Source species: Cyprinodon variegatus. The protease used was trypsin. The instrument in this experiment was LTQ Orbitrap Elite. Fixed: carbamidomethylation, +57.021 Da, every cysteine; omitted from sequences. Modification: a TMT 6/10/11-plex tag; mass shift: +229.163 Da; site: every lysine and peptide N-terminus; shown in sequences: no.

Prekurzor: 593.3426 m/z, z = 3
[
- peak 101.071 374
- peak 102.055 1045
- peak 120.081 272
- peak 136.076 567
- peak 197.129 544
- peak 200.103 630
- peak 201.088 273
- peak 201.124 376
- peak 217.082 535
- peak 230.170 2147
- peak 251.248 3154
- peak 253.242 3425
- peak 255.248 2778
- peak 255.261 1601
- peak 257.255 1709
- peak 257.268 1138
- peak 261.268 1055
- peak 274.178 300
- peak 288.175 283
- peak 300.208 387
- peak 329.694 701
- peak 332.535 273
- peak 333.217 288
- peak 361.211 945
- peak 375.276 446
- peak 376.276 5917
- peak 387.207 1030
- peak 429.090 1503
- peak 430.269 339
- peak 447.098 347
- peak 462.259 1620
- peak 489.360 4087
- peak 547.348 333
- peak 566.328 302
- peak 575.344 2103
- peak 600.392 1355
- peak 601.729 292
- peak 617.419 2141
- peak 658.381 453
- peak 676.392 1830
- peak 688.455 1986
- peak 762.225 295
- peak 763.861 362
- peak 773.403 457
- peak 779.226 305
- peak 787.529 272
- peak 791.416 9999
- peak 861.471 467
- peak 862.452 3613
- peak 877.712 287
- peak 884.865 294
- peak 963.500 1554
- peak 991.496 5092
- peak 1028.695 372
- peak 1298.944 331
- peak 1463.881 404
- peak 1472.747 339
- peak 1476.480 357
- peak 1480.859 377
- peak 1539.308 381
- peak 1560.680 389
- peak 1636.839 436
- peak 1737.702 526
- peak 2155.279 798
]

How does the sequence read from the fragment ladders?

At charge 3+, a precursor m/z of 593.3426 gives a neutral mass of 1777.006 Da.

y ions, from the C-terminus, starting at water plus a proton (19.018):
y1 376.276: +357.258 = K(+229.16)
y2 489.360: +113.084 = L/I
y3 617.419: +128.059 = Q
y4 688.455: +71.036 = A
y5 787.529: +99.074 = V
From the last y ion to the whole peptide (MH+): 990.48 = an open gap

b series, N-terminal residue first, counted from a proton (1.007):
b1 361.211: +360.204 = M with the terminal +229.16
b2 462.259: +101.048 = T
b3 575.344: +113.085 = L/I
b4 676.392: +101.048 = T
b5 791.416: +115.024 = D
b6 862.452: +71.036 = A
b7 991.496: +129.044 = E

The peptide assignment is MTLTDAEVAQLK, for which the calculated mass is 1777.006 Da. Caveat: nothing in these steps tells L from I.

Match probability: 99%
Peak annotations:
ion	m/z
imm Q	101.071
imm E	102.055
AQ internal	200.103
AE internal	201.088
TD internal	217.082
intact tag	230.170
a1	333.217
b1	361.211
y1	376.276
b2	462.259
y2	489.360
a3	547.348
b3	575.344
y3-NH3	600.392
y3	617.419
b4-H2O	658.381
b4	676.392
y4	688.455
b5-H2O	773.403
y5	787.529
b5	791.416
b6	862.452
a7	963.500
b7	991.496